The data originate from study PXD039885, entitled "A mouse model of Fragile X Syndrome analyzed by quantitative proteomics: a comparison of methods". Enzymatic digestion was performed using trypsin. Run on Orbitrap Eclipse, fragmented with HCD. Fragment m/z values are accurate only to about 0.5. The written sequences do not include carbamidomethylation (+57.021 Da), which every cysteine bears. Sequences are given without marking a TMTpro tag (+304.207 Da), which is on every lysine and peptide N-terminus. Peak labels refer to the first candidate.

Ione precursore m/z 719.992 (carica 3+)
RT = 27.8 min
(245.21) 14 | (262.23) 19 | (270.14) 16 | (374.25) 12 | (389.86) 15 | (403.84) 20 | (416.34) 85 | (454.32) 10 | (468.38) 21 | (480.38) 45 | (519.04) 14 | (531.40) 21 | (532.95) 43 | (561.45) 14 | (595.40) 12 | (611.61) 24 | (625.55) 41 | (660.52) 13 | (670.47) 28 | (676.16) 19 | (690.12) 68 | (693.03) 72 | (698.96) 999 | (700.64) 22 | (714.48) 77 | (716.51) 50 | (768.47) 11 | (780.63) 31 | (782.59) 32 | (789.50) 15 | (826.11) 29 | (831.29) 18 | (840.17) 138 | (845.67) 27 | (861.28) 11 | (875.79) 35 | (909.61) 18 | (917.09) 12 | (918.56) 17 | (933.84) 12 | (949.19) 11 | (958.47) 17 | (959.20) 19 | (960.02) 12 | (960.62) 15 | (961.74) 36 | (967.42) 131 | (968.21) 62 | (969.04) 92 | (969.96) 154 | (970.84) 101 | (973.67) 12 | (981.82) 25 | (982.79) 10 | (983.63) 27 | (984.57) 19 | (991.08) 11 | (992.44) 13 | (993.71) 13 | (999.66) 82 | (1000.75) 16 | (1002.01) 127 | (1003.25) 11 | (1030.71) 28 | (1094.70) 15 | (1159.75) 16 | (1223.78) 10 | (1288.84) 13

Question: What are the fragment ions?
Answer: b5++ (468.38); y4+ (480.38); b2-NH3+ (531.40); b6++ (532.95); b8++ (625.55); b9++ (690.12); b11++ (782.59); b12++ (840.17); b15-H2O++ (983.63)

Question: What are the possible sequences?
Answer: SREEEEGQEGQDAM[Oxidation]SR
Confidence in the match: very strong, 99%

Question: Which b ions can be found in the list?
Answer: b5, b6, b8, b9, b11 and b12.

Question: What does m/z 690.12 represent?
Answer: Ion b9++ is the peak at m/z 690.12: the first 9 residues (SREEEEGQE), charge 2+.